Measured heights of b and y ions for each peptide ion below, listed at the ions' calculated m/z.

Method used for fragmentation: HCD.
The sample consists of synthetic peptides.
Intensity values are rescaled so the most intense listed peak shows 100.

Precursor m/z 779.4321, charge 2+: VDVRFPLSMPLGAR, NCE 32
175.119[4](y1) 215.103[1](b2) 303.178[1](y3) 314.171[1](b3) 470.272[2](b4)
471.265[1](y9(2+)) 513.314[2](y5) 544.800[1](y10(2+)) 617.341[1](b5) 622.850[1](y11(2+))
644.355[1](y6) 672.384[100](y12(2+)) 729.898[1](y13(2+)) 731.387[2](y7) 844.471[1](y8)
914.509[1](b8) 941.524[9](y9) 1045.550[2](b9) 1088.592[6](y10) 1383.745[1](b13)

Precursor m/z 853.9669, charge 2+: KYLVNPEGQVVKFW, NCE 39
205.097[100](y1) 292.166[31](b2) 352.166[71](y2) 405.250[39](b3) 422.732[3](b7(2+))
451.243[3](b8(2+)) 480.261[45](y3) 504.318[44](b4) 515.272[3](b9(2+)) 579.329[9](y4)
618.361[35](b5) 715.414[4](b6) 844.456[12](b7) 901.478[12](b8) 1029.536[38](b9)
1089.573[6](y9) 1128.605[14](b10)

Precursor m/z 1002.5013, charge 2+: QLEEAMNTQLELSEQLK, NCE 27
147.113[6](y1) 242.150[41](b2) 260.197[15](y2) 371.193[36](b3) 388.255[18](y3)
500.235[32](b4) 517.298[30](y4) 571.272[37](b5) 604.330[78](y5) 702.313[22](b6)
717.414[55](y6) 816.356[5](b7) 817.409[6](y14(2+)) 846.457[71](y7) 881.930[6](y15(2+))
917.403[7](b8) 959.541[68](y8) 1087.599[44](y9) 1158.546[7](b10) 1188.647[62](y10)
1287.589[6](b11) 1302.690[100](y11) 1400.673[4](b12) 1433.730[60](y12) 1487.705[5](b13)
1504.768[32](y13) 1616.747[5](b14) 1633.810[14](y14) 1762.853[5](y15)

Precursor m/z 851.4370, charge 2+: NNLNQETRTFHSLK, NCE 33
147.113[64](y1) 229.093[100](b2) 260.197[30](y2) 342.177[41](b3) 347.229[69](y3)
484.288[32](y4) 678.326[28](b11(2+)) 680.852[21](y11(2+)) 713.321[54](b6) 721.842[60](b12(2+))
737.394[27](y12(2+)) 778.384[27](b13(2+)) 794.416[22](y13(2+)) 1118.595[25](y9) 1218.586[44](b10)
1360.697[31](y11)

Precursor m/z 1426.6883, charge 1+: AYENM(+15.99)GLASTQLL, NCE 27
364.150[2](b3) 373.245[4](y3) 474.292[3](y4) 478.193[4](b4) 561.324[5](y5)
625.229[23](b5) 632.361[6](y6) 682.250[16](b6) 745.445[6](y7) 795.334[82](b7)
866.371[100](b8) 949.502[15](y9) 953.403[36](b9) 1054.451[18](b10) 1063.545[17](y10)
1182.510[39](b11) 1192.588[9](y11) 1295.594[64](b12) 1355.651[4](y12)

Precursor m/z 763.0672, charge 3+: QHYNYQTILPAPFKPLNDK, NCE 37
147.113[6](y1) 262.140[4](y2) 266.125[8](b2) 353.651[5](b5(2+)) 376.183[19](y3)
417.680[2](b6(2+)) 429.188[10](b3) 468.204[4](b7(2+)) 479.771[20](y8(2+)) 489.267[5](y4)
515.290[4](y9(2+)) 543.231[9](b4) 563.816[1](y10(2+)) 586.320[100](y5) 620.358[1](y11(2+))
706.294[15](b5) 714.414[18](y6) 834.353[9](b6) 861.483[7](y7) 935.401[12](b7)
958.536[36](y8) 1029.573[7](y9) 1048.485[5](b8) 1126.625[28](y10) 1239.710[2](y11)

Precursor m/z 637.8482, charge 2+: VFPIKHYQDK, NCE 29
147.113[3](y1) 247.144[10](b2) 262.140[4](y2) 344.197[1](b3) 390.198[1](y3)
409.711[3](y6(2+)) 466.253[1](y7(2+)) 514.780[100](y8(2+)) 553.262[5](y4) 588.314[19](y9(2+))
690.321[15](y5) 818.416[14](y6) 931.500[4](y7) 1028.552[40](y8)

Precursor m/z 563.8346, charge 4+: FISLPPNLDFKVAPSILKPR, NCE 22
261.160[15](b2) 348.192[4](b3) 405.763[1](y7(2+)) 419.268[1](y11(3+)) 441.282[1](y8(2+))
461.276[1](b4) 565.670[2](y15(3+)) 598.021[100](y16(3+)) 628.398[1](y11(2+)) 635.716[5](y17(3+))
664.726[30](y18(3+)) 702.421[1](y19(3+)) 742.453[1](y13(2+)) 810.520[1](y7) 848.001[3](y15(2+))
896.528[7](y16(2+))

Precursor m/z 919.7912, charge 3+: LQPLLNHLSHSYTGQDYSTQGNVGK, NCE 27
147.113[2](y1) 204.134[8](y2) 242.150[45](b2) 303.203[3](y3) 417.246[1](y4)
474.267[7](y5) 602.326[3](y6) 620.844[2](b11(2+)) 677.815[2](y13(2+)) 702.375[2](b12(2+))
703.373[5](y7) 752.899[5](b13(2+)) 781.410[3](b14(2+)) 790.405[8](y8) 802.863[2](y15(2+))
845.439[3](b15(2+)) 902.952[4](b16(2+)) 953.469[11](y9) 984.484[3](b17(2+)) 1028.000[2](b18(2+))
1039.980[3](y19(2+)) 1068.496[9](y10) 1097.001[6](y20(2+)) 1153.543[8](y21(2+)) 1196.554[4](y11)
1210.085[3](y22(2+)) 1253.576[8](y12) 1258.612[100](y23(2+)) 1277.620[2](b23(2+)) 1354.623[8](y13)
1517.687[2](y14) 1604.719[2](y15) 1828.810[2](y17)

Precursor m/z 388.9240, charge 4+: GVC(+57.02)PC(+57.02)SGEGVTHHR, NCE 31
156.593[1](y2(2+)) 157.097[24](b2) 175.119[51](y1) 225.122[24](y3(2+)) 275.646[33](y4(2+))
312.178[59](y2) 317.128[70](b3) 325.180[9](y5(2+)) 353.691[48](y6(2+)) 412.856[9](y11(3+))
414.181[7](b4) 418.212[10](y7(2+)) 446.723[25](y8(2+)) 449.237[48](y3) 460.192[1](b13(3+))
490.239[28](y9(2+)) 550.284[100](y4) 570.254[9](y10(2+)) 574.211[4](b5) 618.781[1](y11(2+))
649.353[10](y5) 706.374[42](y6) 835.417[6](y7) 892.438[7](y8) 979.470[6](y9)

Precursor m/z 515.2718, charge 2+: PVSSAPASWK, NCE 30
147.113[14](y1) 197.128[39](b2) 284.160[9](b3) 333.192[6](y2) 420.224[7](y3)
442.230[5](b5) 491.261[3](y4) 588.314[25](y5) 659.351[10](y6) 746.383[15](y7)
833.415[100](y8) 932.484[20](y9)

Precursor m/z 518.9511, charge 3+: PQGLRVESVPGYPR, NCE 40
175.119[65](y1) 226.119[20](b2) 272.172[26](y2) 276.666[5](b5(2+)) 283.140[4](b3)
295.158[33](y5(2+)) 390.722[9](b7(2+)) 434.238[11](b8(2+)) 435.235[7](y3) 492.257[44](y4)
580.315[6](y10(2+)) 589.309[100](y5) 636.857[3](y11(2+)) 642.341[7](b12(2+)) 665.367[59](y12(2+))
688.378[6](y6) 729.397[77](y13(2+)) 775.410[14](y7) 780.436[10](b7) 867.468[13](b8)
904.452[6](y8) 966.537[5](b9) 1003.521[6](y9)

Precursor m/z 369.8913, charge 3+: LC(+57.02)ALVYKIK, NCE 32
147.113[30](y1) 260.197[43](y2) 274.122[23](b2) 276.181[3](y4(2+)) 325.715[2](y5(2+))
345.159[100](b3) 382.257[2](y6(2+)) 388.292[31](y3) 458.243[6](b4) 497.791[2](y8(2+))
551.355[58](y4) 650.424[35](y5) 763.508[22](y6) 834.545[7](y7) 848.470[1](b7)

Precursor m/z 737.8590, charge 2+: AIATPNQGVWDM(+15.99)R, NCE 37
175.119[15](y1) 185.128[100](b2) 256.166[42](b3) 322.154[51](y2) 357.213[10](b4)
437.181[9](y3) 454.208[2](y7(2+)) 511.230[1](y8(2+)) 559.756[11](y9(2+)) 623.261[23](y4)
722.329[6](y5) 779.350[23](y6) 907.409[9](y7) 1021.452[11](y8) 1118.505[21](y9)
1219.552[3](y10) 1290.590[3](y11)